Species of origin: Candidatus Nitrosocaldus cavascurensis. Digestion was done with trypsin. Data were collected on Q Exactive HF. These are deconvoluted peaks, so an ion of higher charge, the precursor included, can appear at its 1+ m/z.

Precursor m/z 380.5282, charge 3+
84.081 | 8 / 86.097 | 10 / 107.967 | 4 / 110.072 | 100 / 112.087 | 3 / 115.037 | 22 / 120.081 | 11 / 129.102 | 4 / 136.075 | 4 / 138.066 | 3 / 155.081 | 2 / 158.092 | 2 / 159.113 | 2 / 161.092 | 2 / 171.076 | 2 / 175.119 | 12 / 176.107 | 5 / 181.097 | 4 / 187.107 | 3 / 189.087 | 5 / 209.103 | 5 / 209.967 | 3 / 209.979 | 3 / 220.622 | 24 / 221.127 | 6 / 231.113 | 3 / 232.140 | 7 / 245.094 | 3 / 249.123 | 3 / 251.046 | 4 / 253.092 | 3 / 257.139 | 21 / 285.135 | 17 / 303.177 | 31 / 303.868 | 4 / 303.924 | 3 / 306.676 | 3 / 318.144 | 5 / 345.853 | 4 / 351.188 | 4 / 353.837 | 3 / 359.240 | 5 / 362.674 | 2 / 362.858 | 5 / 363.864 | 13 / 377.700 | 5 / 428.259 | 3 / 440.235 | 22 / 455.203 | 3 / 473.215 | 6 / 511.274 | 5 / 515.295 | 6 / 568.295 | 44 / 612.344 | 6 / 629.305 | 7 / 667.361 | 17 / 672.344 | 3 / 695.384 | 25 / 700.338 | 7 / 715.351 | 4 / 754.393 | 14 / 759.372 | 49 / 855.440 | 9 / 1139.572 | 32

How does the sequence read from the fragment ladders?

In neutral form, the 3+ precursor at m/z 380.5282 has a mass of 1138.563 Da.

In the y series, reading runs from the C-terminus and begins at water plus a proton (19.018):
y1 175.119: +156.101 = R
y2 232.140: +57.021 = G
y3 303.177: +71.037 = A
y4 440.235: +137.058 = H
y5 511.274: +71.039 = A
y6 568.295: +57.021 = G
y7 667.361: +99.066 = V
y8 754.393: +87.032 = S
y9 855.440: +101.047 = T
From the last y ion up to MH+: 284.13 = a gap consistent with F + H

b series | from N-terminus | start H+ (1.007):
b2 285.135: +284.128 = a gap consistent with F + H
b4 473.215: +188.080 = a gap consistent with G + M, or S + T
b? 629.305: +156.090 = a gap consistent with R, or G + V
b? 700.338: +71.033 = A

That gives [284.128]TSVGAHAGR; these steps do not settle the rest.

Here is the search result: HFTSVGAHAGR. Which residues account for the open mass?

Gap 284.128 -> HF (284.127)
The whole peptide comes to 1138.563 Da, against 1138.563 measured.

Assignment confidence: 99%
Annotated peaks: 110.072 = immonium H | 568.295 = y6 | 1139.572 = precursor | 303.177 = y3 | 220.622 = y4 2+ | 440.235 = y4 | 257.139 = a2 | 285.135 = b2 | 667.361 = y7 | 754.393 = y8 | 175.119 = y1 | 120.081 = immonium F | 855.440 = y9 | 629.305 = b6 | 232.140 = y2 | 700.338 = b7 | 221.127 = int FT-CO | 473.215 = b4 | 209.103 = int AH | 511.274 = y5 | 189.087 = int TS | 377.700 = y8 2+ | 249.123 = int FT | 455.203 = b4-H2O | 672.344 = a7 | 187.107 = int SV | 112.087 = immonium R-NH3 | 231.113 = int FT-H2O | 161.092 = int TS-CO | 158.092 = y1-NH3 | 171.076 = int TS-H2O | 159.113 = int SV-CO